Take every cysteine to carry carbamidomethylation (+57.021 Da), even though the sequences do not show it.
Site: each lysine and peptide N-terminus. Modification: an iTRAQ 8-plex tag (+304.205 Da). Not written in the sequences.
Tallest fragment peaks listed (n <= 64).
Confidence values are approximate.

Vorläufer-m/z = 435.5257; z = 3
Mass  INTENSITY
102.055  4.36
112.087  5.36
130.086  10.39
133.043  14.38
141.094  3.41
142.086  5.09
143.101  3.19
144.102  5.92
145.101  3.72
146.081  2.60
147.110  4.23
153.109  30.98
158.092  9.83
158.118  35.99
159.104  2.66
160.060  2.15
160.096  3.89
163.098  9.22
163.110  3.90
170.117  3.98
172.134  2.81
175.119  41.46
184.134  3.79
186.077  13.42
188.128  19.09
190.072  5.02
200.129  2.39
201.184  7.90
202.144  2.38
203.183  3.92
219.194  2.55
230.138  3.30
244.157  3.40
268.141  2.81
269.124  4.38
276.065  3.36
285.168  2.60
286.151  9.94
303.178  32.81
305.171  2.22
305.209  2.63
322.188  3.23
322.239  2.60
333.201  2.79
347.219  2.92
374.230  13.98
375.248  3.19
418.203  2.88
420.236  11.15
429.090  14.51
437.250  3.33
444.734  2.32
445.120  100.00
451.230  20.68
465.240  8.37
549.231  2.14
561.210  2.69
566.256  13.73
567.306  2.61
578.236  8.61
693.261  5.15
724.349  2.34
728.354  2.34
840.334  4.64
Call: CFDCDQR
Match confidence: 0.99
Calculated monoisotopic mass: 1303.5592 Da
Error: -3.0 ppm
Bonds covered: 6 of 6
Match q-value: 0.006
Annotation:
112.087: immonium R-NH3
133.043: immonium C(cam)
158.092: y1-NH3
175.119: y1
285.168: y2-H2O
286.151: y2-NH3
303.178: y2
305.209: intact tag
418.203: y3
437.250: a1
465.240: b1
561.210: y4-NH3
578.236: y4
693.261: y5
840.334: y6

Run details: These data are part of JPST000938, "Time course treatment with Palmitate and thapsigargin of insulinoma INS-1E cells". Organism of origin: Rattus rattus. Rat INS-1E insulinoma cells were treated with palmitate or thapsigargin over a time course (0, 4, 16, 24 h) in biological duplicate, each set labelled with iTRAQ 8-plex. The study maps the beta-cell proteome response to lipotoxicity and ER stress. Sample details: material: INS-1E insulinoma cells; strain: INS-1E. Digestion of the proteins employed trypsin. How were the spectra acquired? On LTQ Orbitrap Velos, using HCD.